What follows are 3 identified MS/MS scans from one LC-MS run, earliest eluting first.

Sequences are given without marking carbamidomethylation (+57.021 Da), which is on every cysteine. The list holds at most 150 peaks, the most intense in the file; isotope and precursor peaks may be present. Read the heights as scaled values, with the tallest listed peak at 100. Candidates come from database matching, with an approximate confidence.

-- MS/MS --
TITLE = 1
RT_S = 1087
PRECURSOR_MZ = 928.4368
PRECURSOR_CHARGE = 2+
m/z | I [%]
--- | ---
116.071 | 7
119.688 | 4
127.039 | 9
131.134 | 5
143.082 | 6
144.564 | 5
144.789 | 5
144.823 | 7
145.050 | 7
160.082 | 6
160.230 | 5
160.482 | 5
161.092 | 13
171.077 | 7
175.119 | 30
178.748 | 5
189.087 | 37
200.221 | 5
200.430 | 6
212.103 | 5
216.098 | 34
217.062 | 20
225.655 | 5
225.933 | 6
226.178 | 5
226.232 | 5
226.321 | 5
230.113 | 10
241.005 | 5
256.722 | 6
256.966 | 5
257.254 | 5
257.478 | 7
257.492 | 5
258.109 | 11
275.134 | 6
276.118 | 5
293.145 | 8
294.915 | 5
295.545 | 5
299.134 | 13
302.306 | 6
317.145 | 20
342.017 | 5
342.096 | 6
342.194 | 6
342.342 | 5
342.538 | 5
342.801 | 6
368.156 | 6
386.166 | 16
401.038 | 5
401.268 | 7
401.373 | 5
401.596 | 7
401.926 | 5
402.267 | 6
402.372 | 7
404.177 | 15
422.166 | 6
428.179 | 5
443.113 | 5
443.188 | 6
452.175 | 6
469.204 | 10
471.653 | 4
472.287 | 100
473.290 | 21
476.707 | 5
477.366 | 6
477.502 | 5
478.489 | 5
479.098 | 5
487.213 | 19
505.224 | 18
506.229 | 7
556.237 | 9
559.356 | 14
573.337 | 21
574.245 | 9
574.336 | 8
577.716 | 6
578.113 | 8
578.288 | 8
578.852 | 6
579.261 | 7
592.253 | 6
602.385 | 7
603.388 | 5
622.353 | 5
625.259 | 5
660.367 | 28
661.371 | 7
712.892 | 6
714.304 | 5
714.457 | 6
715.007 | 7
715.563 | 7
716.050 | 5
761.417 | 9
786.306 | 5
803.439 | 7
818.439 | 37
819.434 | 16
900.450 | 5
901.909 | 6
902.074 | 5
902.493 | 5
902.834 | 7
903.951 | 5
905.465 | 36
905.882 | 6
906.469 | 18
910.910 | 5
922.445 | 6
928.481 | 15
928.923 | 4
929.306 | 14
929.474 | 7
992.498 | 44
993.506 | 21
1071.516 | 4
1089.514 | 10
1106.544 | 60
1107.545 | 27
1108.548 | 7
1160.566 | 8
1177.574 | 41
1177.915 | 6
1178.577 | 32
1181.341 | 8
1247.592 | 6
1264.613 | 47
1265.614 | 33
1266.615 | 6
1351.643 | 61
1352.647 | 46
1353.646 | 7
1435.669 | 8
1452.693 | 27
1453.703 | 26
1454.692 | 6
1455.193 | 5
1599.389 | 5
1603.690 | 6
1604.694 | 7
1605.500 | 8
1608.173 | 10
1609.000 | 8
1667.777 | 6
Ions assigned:
* 175.119 = y1 +R
* 472.287 = y4 +PTV
* 573.337 = y5 +T
* 660.367 = y6 +S
* 761.417 = y7 +T
* 818.439 = y8 +G
* 905.465 = y9 +S
* 992.498 = y10 +S
* 1106.544 = y11 +N
* 1177.574 = y12 +A
* 1264.613 = y13 +S
* 1351.643 = y14 +S
* 1452.693 = y15 +T
* 1667.777 = y17 +SQ
* 189.087 = b2 +ST
* 276.118 = b3 +S
* 404.177 = b4 +Q
* 505.224 = b5 +T
* 592.253 = b6 +S
* 1089.514 = y11-NH3
* 1247.592 = y13-NH3
* 1435.669 = y15-NH3
* 171.077 = b2-H2O
* 258.109 = b3-H2O
* 386.166 = b4-H2O
* 487.213 = b5-H2O
* 574.245 = b6-H2O
* 161.092 = a2
* 212.103 = internal QT-H2O
* 216.098 = internal SQ
* 230.113 = internal QT
* 299.134 = internal TSQ-H2O
* 317.145 = internal TSQ
* 473.290 = y4 isotope
* 506.229 = b5 isotope
* 574.336 = y5 isotope
* 661.371 = y6 isotope
* 906.469 = y9 isotope
* 993.506 = y10 isotope
* 1107.545 = y11 isotope
* 1108.548 = y11 2nd isotope
* 1178.577 = y12 isotope
* 1265.614 = y13 isotope
* 1266.615 = y13 2nd isotope
* 1352.647 = y14 isotope
* 1353.646 = y14 2nd isotope
* 1453.703 = y15 isotope
Best hit: STSQTSSANSSGTSTPTVR
How sure: very strong, 99%
Mods: none
Explained intensity: 62%
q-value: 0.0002
Source protein: Nitrogen regulatory protein areA GATA-like domain-containing protein (A0A0F7SKR6)
Position in protein: 441-459
Order not fixed by the main ion series: S1-T2, P16-V18

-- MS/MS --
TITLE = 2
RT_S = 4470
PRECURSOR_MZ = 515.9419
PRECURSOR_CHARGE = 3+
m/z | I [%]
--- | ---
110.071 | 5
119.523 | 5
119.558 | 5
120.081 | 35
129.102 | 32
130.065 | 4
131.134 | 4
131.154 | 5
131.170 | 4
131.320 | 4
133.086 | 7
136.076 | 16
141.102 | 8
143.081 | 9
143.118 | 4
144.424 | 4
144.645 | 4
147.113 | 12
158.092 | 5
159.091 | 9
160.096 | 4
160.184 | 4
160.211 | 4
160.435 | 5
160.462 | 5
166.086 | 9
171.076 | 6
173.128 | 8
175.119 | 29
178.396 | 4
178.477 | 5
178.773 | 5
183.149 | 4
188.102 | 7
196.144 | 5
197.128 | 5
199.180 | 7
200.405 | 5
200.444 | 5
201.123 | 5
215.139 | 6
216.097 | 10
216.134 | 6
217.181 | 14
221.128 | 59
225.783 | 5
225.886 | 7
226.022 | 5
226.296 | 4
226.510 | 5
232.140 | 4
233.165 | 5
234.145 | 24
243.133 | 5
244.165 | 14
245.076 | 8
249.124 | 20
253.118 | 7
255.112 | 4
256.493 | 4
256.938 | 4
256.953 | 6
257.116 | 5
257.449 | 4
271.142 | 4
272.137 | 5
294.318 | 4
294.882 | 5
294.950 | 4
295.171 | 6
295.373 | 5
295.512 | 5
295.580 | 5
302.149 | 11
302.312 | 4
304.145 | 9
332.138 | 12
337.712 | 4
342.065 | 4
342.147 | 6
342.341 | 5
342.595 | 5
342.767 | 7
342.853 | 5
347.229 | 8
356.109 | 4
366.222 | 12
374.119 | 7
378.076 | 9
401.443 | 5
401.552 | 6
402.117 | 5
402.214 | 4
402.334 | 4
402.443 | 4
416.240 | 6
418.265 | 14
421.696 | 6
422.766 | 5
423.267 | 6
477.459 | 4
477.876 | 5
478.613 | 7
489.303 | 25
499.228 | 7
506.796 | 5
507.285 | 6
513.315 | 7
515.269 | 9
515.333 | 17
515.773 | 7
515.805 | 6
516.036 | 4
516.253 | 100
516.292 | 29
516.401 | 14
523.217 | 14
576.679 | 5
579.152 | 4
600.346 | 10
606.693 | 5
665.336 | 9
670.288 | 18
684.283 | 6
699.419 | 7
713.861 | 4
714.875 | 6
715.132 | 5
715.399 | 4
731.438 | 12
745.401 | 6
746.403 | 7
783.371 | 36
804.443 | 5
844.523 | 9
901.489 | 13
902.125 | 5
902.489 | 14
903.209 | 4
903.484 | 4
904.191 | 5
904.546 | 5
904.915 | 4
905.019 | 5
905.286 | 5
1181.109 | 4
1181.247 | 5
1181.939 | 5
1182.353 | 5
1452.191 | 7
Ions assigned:
* 147.113 = y1 +K
* 234.145 = y2 +S
* 347.229 = y3 +I
* 418.265 = y4 +A
* 489.303 = y5 +A
* 731.438 = y6 +K[GG]
* 366.222 = y6 2+
* 844.523 = y7 +L
* 422.766 = y7 2+
* 216.097 = b2 +NT
* 129.102 = y1-H2O
* 216.134 = y2-H2O
* 201.123 = y4-NH3 2+
* 684.283 = b6-H2O
* 188.102 = a2
Best hit: NTEDEILK[GG]AAISK
How sure: very strong, 99%
Mods: a diglycine remnant of ubiquitin on K8
Explained intensity: 15%
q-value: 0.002
Source protein: mRNA splicing protein CDC5 (Myb superfamily) (A0A0F7STF4)
Position in protein: 13-25
Order not fixed by the main ion series: N1-T2, E3-I6

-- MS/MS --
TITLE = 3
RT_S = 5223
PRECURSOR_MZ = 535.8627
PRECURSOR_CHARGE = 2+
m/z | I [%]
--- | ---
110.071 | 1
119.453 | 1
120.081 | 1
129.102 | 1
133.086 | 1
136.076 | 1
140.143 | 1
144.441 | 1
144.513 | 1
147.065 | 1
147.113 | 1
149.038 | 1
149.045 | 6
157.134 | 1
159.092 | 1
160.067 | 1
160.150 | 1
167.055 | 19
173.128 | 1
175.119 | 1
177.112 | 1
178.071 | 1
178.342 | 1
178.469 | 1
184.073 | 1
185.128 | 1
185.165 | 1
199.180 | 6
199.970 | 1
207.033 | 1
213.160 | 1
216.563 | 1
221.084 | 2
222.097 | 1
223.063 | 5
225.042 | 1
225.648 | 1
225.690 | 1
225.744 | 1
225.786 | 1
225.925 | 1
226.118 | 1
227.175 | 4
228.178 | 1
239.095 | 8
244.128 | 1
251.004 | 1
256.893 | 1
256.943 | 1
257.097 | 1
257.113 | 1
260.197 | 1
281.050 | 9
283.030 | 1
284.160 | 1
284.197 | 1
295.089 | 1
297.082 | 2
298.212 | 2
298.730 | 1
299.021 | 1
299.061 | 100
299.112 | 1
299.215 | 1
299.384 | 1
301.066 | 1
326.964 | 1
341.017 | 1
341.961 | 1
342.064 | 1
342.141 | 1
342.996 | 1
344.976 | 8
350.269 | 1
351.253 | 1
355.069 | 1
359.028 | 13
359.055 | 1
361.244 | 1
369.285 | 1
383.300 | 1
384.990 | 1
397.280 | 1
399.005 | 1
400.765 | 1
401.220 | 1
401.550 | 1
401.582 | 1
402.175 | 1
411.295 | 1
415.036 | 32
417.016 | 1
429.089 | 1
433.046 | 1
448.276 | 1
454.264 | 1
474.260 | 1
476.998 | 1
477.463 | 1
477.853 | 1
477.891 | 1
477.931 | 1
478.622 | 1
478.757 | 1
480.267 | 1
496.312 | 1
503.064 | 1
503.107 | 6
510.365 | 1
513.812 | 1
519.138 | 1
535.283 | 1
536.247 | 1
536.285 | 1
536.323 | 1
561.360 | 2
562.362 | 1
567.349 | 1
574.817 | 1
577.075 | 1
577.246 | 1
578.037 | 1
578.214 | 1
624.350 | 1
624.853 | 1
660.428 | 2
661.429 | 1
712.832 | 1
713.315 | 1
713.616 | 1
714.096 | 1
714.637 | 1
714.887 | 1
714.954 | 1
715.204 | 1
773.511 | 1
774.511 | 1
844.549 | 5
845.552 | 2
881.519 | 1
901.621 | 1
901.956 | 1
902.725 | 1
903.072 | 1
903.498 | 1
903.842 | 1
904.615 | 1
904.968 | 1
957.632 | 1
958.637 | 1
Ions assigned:
* 147.113 = y1 +K
* 260.197 = y2 +L
* 361.244 = y3 +T
* 448.276 = y4 +S
* 561.360 = y5 +I
* 660.428 = y6 +V
* 773.511 = y7 +L
* 844.549 = y8 +A
* 957.632 = y9 +L
* 227.175 = b2 +LL
* 298.212 = b3 +A
* 411.295 = b4 +L
* 510.365 = b5 +V
* 129.102 = y1-H2O
* 199.180 = a2
* 383.300 = a4
* 228.178 = b2 isotope
* 562.362 = y5 isotope
* 661.429 = y6 isotope
* 774.511 = y7 isotope
* 845.552 = y8 isotope
* 958.637 = y9 isotope
Best hit: LLALVISTLK
How sure: strong, 90%
Mods: none
Explained intensity: 10%
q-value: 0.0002
Source protein: Proliferation-associated nucleolar protein (NOL1) (A0A0F7SHU5)
Position in protein: 38-47
Order not fixed by the main ion series: none

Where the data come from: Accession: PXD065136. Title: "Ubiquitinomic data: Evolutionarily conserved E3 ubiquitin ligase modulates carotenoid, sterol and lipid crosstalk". Species: Phaffia rhodozyma. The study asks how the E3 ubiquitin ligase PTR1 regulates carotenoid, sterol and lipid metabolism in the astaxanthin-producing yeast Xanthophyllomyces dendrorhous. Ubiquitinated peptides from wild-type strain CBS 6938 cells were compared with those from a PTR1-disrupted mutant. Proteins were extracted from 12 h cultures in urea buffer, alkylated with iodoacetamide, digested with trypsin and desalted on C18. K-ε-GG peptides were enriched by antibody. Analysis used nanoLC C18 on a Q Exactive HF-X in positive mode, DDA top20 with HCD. Experimental condition: strain: CBS 6938; genotype: wild type; material: cells; time: 12 h culture; extract: K-ε-GG ubiquitin remnant peptide enrichment. Enzyme used for proteolysis: trypsin. Data were collected with HCD fragmentation on Q Exactive HF-X.